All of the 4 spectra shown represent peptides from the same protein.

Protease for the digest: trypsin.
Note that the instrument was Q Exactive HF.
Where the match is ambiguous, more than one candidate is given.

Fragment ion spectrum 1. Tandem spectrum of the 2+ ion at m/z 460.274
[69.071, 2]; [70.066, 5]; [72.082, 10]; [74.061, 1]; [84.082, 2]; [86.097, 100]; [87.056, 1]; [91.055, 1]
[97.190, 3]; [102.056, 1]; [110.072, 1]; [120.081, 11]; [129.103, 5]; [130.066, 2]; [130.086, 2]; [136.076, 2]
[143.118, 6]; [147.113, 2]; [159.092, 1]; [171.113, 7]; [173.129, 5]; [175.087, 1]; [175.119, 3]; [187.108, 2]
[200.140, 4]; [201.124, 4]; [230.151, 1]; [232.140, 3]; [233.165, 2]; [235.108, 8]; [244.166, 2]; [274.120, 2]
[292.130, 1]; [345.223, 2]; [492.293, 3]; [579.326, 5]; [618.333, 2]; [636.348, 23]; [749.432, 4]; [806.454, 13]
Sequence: LGIGSFIGR, probability 99%
Peak labels: 86.10 [imm. L/I] | 120.08 [imm. F] | 143.12 [a2+] | 171.11 [b2+] | 175.12 [y1+] | 232.14 [y2+] | 235.11 [SF internal] | 274.12 [GSF-H2O internal] | 292.13 [GSF internal] | 345.22 [y3+] | 492.29 [y4+] | 579.33 [y5+] | 618.33 [y6-H2O+] | 636.35 [y6+] | 749.43 [y7+] | 806.45 [y8+]

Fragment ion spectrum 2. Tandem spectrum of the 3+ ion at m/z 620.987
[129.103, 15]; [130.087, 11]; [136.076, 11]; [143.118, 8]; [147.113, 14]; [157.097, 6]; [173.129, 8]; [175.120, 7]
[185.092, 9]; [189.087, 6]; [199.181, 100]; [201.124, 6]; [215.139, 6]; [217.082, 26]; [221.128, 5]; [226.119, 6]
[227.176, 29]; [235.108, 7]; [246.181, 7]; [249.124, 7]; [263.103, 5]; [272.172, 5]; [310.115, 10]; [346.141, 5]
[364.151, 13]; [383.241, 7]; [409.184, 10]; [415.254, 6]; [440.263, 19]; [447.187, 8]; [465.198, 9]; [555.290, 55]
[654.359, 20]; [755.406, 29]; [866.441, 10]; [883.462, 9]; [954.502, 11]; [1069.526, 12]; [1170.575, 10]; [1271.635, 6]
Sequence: LITDFTTDAQTVN[Deamidated]GHVK, probability 99%
Peak labels: 129.10 [y1-H2O+] | 130.09 [y1-NH3+] | 147.11 [y1+] | 173.13 [TV-CO internal] | 189.09 [TD-CO internal] | 199.18 [a2+] | 201.12 [TV internal] | 215.14 [IT internal] | 217.08 [TD internal] | 221.13 [FT-CO internal] | 227.18 [b2+] | 235.11 [DF-CO internal] | 246.18 [y2+] | 249.12 [FT internal] | 263.10 [DF internal] | 310.12 [N[Deamidated]GH internal] | 346.14 [TDF-H2O internal] | 364.15 [TDF internal] | 383.24 [y3+] | 409.18 [VN[Deamidated]GH internal] | 440.26 [y4+] | 465.20 [TDFT internal] | 555.29 [y5+] | 654.36 [y6+] | 755.41 [y7+] | 866.44 [y8-NH3+] | 883.46 [y8+] | 954.50 [y9+] | 1069.53 [y10+] | 1170.58 [y11+] | 1271.64 [y12+]

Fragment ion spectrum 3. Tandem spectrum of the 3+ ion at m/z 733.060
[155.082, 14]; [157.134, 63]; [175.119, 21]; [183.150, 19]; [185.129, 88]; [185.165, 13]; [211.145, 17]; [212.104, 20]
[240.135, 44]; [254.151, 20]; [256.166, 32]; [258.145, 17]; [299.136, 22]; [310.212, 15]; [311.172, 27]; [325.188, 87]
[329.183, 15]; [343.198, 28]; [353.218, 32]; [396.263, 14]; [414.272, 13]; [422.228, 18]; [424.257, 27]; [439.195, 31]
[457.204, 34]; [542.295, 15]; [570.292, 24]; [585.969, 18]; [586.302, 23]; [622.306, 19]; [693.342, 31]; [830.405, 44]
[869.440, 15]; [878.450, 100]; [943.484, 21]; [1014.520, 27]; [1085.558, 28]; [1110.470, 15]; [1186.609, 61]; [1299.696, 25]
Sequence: ALASVPGGSSAITAALHAAESSTK, probability 99%
Peak labels: 155.08 [PG internal] | 157.13 [a2+] | 185.13 [b2+] | 212.10 [PGG internal] | 240.14 [ASV-H2O internal] | 254.15 [VPG internal] | 256.17 [b3+] | 258.15 [ASV internal] | 299.14 [PGGS internal] | 311.17 [VPGG internal] | 325.19 [b4-H2O+] | 343.20 [b4+] | 422.23 [y4+] | 424.26 [b5-H2O+] | 457.20 [PGGSSA internal] | 622.31 [y6+] | 693.34 [y7+] | 830.41 [y8+] | 869.44 [y19-H2O++] | 878.45 [y19++] | 943.48 [y9+] | 1014.52 [y10+] | 1085.56 [y11+] | 1186.61 [y12+] | 1299.70 [y13+]

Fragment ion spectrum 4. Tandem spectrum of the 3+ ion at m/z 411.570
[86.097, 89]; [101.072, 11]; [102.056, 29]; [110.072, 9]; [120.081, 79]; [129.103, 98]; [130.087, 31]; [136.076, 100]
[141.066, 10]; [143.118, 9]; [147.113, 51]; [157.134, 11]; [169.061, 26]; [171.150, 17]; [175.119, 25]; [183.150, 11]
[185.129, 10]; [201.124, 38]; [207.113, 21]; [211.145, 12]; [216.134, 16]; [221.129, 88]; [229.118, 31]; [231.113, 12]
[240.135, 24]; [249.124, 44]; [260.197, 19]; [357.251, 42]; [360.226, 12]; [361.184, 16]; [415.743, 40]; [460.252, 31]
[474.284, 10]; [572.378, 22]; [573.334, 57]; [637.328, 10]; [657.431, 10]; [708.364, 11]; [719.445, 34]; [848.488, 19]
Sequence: EGVVEFSKPIK, probability 99%
Peak labels: 86.10 [imm. L/I] | 102.06 [a1+] | 120.08 [imm. F] | 129.10 [y1-H2O+] | 130.09 [y1-NH3+] | 147.11 [y1+] | 169.06 [b2-H2O+] | 183.15 [PI-CO internal] | 201.12 [VE-CO internal] | 211.15 [PI internal] | 216.13 [SK internal] | 229.12 [VE internal] | 260.20 [y2+] | 357.25 [y3+] | 360.23 [y6++] | 415.74 [y7-H2O++] | 460.25 [FSKP internal] | 474.28 [y8++] | 572.38 [y5+] | 719.45 [y6+] | 848.49 [y7+]

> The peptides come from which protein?
Apolipophorins (Q9U943, Locusta migratoria).